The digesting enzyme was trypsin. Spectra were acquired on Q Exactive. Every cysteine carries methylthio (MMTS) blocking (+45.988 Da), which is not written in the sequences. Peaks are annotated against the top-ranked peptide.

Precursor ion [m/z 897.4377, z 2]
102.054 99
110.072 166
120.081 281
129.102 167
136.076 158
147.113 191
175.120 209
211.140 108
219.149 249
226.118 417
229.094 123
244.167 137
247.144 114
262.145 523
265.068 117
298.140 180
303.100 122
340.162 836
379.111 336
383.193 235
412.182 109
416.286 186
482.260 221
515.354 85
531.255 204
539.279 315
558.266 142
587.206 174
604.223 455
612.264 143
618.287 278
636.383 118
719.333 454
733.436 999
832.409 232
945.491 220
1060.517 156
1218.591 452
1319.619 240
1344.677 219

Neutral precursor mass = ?
Evaluating 2 × (m/z − 1.00728) gives 1792.861 Da.

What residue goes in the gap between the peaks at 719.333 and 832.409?
A gap of 113.076 fits leucine or isoleucine (L/I), residue mass 113.084.

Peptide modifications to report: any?
No, nothing to report.

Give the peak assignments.
y1 +R	175.120
y5	531.255
y6 +S	618.287
y7 +T	719.333
y8 +L	832.409
y9 +L	945.491
y10 +D	1060.517
y12 +GT	1218.591
y13 +T	1319.619
b2 +VF	247.144
b5-H2O	558.266
a2	219.149
imm F	120.081

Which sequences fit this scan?
1. VFNNTGTDLLTSGPDSR	99%

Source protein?
SCY1-like protein 2 (SCYL2, A0A8V0YDP7), residues 664 to 680; the same sequence is also encoded elsewhere (other genes: 1).

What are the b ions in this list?
b2.

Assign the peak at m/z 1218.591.
That peak, m/z 1218.591, is y12: the last 12 residues (GTDLLTSGPDSR), charge 1+.